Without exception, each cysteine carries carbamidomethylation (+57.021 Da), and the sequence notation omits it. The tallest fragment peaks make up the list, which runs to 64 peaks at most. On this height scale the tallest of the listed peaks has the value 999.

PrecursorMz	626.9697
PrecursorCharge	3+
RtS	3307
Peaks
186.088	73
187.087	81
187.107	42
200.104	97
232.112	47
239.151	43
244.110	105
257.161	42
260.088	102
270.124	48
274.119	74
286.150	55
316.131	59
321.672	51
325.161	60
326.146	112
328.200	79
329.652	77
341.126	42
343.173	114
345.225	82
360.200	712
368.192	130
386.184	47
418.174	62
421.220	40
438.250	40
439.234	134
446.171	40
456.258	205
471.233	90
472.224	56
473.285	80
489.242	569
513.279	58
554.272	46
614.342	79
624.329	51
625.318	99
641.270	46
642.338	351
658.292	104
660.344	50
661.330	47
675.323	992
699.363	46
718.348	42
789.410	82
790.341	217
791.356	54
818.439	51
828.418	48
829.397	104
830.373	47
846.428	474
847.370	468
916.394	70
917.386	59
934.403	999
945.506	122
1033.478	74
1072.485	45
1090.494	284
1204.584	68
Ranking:
- KGAAQWFGVSGDWEGQR 99%
Modified residues: none
Formula: C84H119N25O25
Monoisotopic mass: 1877.8809 Da
Error: +3.4 ppm
Backbone bonds with an ion: 12 of 16
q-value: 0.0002
Protein match: Inactive rhomboid protein 2 (RHBDF2, Q6PJF5)
Species: Homo sapiens
Measured neutral mass: 1877.887 Da
Order taken from the database: K1-A3, G15-R17
What each peak is:
934.403  y8
675.323  y5
360.200  y3
489.242  y4
846.428  b8
847.370  y7
642.338  b6
1090.494  y10
790.341  y6
456.258  b5
439.234  b5-17
945.506  b9
343.173  y3-17
658.292  y5-17
829.397  b8-17
260.088  internal SGD
625.318  b6-17
200.104  internal AQ
471.233  y4-18
789.410  b7
328.200  b4
614.342  a6
329.652  y5-17(2+)
1033.478  y9
186.088  internal GQ
916.394  y8-18
1204.584  b12
316.131  internal WE
917.386  y8-17
286.150  y2-17
321.672  b6(2+)
624.329  b6-18
828.418  b8-18
386.184  internal AQW
1072.485  y10-18
239.151  b3-18
257.161  b3
187.107  internal VS
438.250  b5-18
446.171  internal SGDW

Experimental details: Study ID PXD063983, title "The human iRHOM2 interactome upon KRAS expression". The sample was obtained from Homo sapiens. Conditions of this sample: material: cells (anti-HA immunoprecipitate); genotype: HA-iRhom2 wild type; treatment: KRAS G12V expression; medium: DMEM high glucose with 10% FBS; extract: anti-HA pull-down, on-bead tryptic digest. The proteins had been digested by trypsin. Acquisition details: instrument Q Exactive, fragmentation HCD.